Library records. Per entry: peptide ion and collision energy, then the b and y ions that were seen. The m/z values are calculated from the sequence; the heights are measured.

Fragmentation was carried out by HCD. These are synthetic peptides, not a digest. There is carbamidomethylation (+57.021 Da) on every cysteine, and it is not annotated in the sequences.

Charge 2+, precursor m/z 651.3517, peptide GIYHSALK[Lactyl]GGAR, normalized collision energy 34
171.1128=5[b2] 175.1190=21[y1] 360.1990=3[y4] 471.2350=1[b4]
484.7672=9[y9²⁺] 558.2671=2[b5] 560.3151=100[y5] 566.2989=1[y10²⁺]
673.3992=2[y6] 744.4363=7[y7] 831.4683=23[y8] 968.5272=6[y9]
1131.5906=3[y10]

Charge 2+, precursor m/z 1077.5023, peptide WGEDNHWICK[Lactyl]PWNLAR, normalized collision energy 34
175.1190=100[y1] 246.1561=20[y2] 359.2401=14[y3] 473.2831=18[y4]
739.2794=67[b6] 756.4152=100[y6] 925.3588=39[b7] 956.5312=41[y7]
1038.4427=30[b8]

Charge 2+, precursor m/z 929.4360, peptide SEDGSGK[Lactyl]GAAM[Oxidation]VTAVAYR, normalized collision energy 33
175.1190=81[y1] 217.0819=11[b2] 332.1089=10[b3] 338.1823=26[y2]
409.2194=81[y3] 508.2878=40[y4] 579.3250=30[y5] 680.3726=48[y6]
779.4410=36[y7] 926.4764=18[y8] 997.5135=43[y9] 1068.5507=28[y10]
1125.5721=100[y11]

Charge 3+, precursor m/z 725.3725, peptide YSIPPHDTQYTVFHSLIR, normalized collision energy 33
175.1190=29[y1] 251.1026=24[b2] 288.2030=5[y2] 313.1927=15[y5²⁺]
386.7269=14[y6²⁺] 401.2871=4[y3] 488.3191=30[y4] 625.3780=34[y5]
740.3832=8[y12²⁺] 772.4464=39[y6] 808.9126=32[y13²⁺] 857.4390=35[y14²⁺]
871.5148=19[y7] 905.9654=100[y15²⁺] 972.5625=20[y8] 1039.4844=12[b9]
1135.6259=10[y9] 1263.6844=6[y10] 1364.7321=11[y11] 1479.7590=13[y12]
1616.8180=6[y13] 1713.8707=4[y14]

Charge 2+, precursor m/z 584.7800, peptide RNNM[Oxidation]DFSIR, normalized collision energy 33
175.1190=97[y1] 288.2030=5[y2] 324.1319=3[b5²⁺] 375.2350=6[y3]
385.1942=3[b3] 522.3035=100[y4] 637.3304=8[y5] 647.2566=36[b5]
784.3658=3[y6] 794.3250=6[b6] 881.3571=16[b7] 994.4411=7[b8]
1012.4517=4[y8]

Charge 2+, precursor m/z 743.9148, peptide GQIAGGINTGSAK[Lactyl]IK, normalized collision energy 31
147.1128=64[y1] 186.0873=100[b2] 260.1969=3[y2] 299.1714=40[b3]
370.2085=8[b4] 427.2299=4[b5] 460.3130=4[y3] 484.2514=6[b6]
531.3501=6[y4] 594.8328=1[y12²⁺] 618.3821=4[y5] 651.3748=2[y13²⁺]
675.4036=13[y6] 776.4512=8[y7] 890.4942=25[y8] 1003.5782=5[y9]
1027.5167=4[b12] 1060.5997=7[y10] 1117.6212=28[y11] 1188.6583=26[y12]
1301.7423=3[y13]

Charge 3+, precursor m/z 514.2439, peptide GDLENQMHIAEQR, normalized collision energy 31
173.0557=28[b2] 175.1190=57[y1] 286.1397=33[b3] 303.1775=53[y2]
377.2037=32[y6²⁺] 415.1823=18[b4] 432.2201=19[y3] 442.7240=39[y7²⁺]
503.2572=74[y4] 506.7533=13[y8²⁺] 555.2559=24[b10²⁺] 563.7747=82[y9²⁺]
616.3413=56[y5] 619.7772=56[b11²⁺] 628.2960=100[y10²⁺] 684.8381=8[y11²⁺]
753.4002=60[y6] 884.4407=29[y7] 1012.4993=8[y8] 1126.5422=5[y9]

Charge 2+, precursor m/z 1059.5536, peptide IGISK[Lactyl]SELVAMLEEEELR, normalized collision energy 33
171.1128=8[b2] 175.1190=18[y1] 284.1969=5[b3] 288.2030=19[y2]
371.2289=5[b4] 417.2456=8[y3] 546.2882=14[y4] 571.3450=5[b5]
658.3770=2[b6] 675.3308=21[y5] 787.4196=8[b7] 804.3734=19[y6]
900.5037=4[b8] 917.4575=27[y7] 1048.4979=39[y8] 1119.5350=100[y9]
1218.6035=63[y10] 1331.6875=42[y11] 1460.7301=29[y12] 1547.7622=63[y13]
1747.8783=11[y14] 1834.9103=9[y15]

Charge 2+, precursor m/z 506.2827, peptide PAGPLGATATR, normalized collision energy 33
169.0972=36[b2] 175.1190=37[y1] 226.1186=29[b3] 276.1666=2[y2]
323.1714=3[b4] 347.2037=5[y3] 393.7271=19[y8²⁺] 422.2378=11[y9²⁺]
436.2554=3[b5] 448.2514=15[y4] 519.2885=16[y5] 576.3100=82[y6]
689.3940=24[y7] 786.4468=37[y8] 843.4683=100[y9] 914.5054=66[y10]

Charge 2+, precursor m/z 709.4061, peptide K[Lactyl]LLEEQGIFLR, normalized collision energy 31
175.1190=43[y1] 288.2030=13[y2] 314.2074=43[b2] 407.2213=2[b6²⁺]
427.2915=38[b3] 435.2714=14[y3] 556.3341=1[b4] 605.3770=20[y5]
609.3481=1[y10²⁺] 685.3767=7[b5] 733.4355=10[y6] 862.4781=26[y7]
991.5208=38[y8] 1104.6047=100[y9] 1217.6888=15[y10]

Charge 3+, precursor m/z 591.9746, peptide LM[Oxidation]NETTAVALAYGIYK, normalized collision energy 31
147.1128=65[y1] 261.1267=11[b2] 310.1761=73[y2] 322.1761=10[y5²⁺]
375.1697=1[b3] 414.2367=7[y7²⁺] 423.2602=10[y3] 480.2816=31[y4]
499.2895=3[y9²⁺] 504.2122=15[b4] 585.3319=1[y11²⁺] 643.3450=47[y5]
700.3770=7[y13²⁺] 706.3076=6[b6] 714.3821=100[y6] 777.3447=30[b7]
827.4662=57[y7] 876.4131=5[b8] 898.5033=53[y8] 947.4503=9[b9]
997.5717=18[y9]